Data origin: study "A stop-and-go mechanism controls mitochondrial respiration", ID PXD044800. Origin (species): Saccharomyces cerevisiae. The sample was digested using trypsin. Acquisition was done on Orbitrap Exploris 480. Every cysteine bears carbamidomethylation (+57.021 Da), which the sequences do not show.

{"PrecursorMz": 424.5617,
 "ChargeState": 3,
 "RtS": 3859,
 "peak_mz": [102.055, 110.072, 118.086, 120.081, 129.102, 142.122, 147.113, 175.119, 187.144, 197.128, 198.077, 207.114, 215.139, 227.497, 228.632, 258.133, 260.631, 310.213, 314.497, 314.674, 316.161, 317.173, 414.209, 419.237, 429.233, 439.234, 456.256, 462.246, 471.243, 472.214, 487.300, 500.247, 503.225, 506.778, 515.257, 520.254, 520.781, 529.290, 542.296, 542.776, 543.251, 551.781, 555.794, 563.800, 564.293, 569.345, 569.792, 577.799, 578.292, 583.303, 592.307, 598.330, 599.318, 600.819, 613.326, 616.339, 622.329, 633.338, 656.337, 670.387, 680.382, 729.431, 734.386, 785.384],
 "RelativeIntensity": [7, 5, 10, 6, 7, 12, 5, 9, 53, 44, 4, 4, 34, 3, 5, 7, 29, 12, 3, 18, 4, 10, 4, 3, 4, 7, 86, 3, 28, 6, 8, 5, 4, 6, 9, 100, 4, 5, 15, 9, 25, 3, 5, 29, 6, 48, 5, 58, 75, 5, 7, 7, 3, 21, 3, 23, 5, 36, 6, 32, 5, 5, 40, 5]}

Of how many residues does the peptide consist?
Residue count: 11.

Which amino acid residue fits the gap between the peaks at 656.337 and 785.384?
Between the peaks lies a gap of 129.047, matching glutamate (E), for which the residue mass is 129.043.

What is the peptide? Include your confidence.
#1 AGREELERVNV [99%]

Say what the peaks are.
577.799 -> b10++; 563.800 -> y9-NH3++; 471.243 -> b8++; 543.251 -> b5; 616.339 -> y5; 600.819 -> y10++; 118.086 -> y1; 515.257 -> a5; 487.300 -> y4; 592.307 -> y10-NH3++; 102.055 -> E immonium; 598.330 -> y5-H2O; 472.214 -> GREE internal; 656.337 -> b6; 729.431 -> y6; 785.384 -> b7; 520.781 -> b9++; 414.209 -> b4; 599.318 -> y5-NH3; 462.246 -> b8-H2O++

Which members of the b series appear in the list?
b4, b5, b6, b7, b8, b9 and b10.

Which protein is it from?
Cytochrome b-c1 complex subunit 8, mitochondrial (QCR8, P08525), residues 84 to 94.

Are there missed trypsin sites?
2 left uncut: after R3 and R8.

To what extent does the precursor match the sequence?
Expected m/z 424.5616; deviation +0.2 ppm.